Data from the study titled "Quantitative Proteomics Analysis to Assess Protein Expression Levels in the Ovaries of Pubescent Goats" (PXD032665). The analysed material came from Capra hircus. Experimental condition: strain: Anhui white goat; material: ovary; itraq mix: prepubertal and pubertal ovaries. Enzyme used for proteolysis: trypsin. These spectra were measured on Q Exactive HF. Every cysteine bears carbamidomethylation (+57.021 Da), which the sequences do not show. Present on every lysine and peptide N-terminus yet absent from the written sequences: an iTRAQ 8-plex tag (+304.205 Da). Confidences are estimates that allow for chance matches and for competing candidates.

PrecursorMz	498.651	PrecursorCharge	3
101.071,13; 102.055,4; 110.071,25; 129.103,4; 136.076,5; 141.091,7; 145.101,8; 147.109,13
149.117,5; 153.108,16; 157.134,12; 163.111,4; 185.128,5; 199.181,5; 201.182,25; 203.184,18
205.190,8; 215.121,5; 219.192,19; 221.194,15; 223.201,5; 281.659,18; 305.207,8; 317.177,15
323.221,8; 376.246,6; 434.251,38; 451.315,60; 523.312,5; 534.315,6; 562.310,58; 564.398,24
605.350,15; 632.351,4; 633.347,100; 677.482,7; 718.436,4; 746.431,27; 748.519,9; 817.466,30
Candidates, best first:
* EQAIALLK - 99%
Mods: only the fixed ones | Intensity explained: 62% | Neutral mass: 1492.931 Da | Order taken from the database: none
Peak assignments: {"Imm-Q": 101.071, "Imm-E": 102.055, "internal AI-CO": 157.134, "internal AI": 185.128, "b1": 434.251, "y1": 451.315, "a2": 534.315, "b2": 562.310, "y2": 564.398, "a3": 605.350, "b3": 633.347, "y3": 677.482, "a4": 718.436, "b4": 746.431, "y4": 748.519, "b5": 817.466}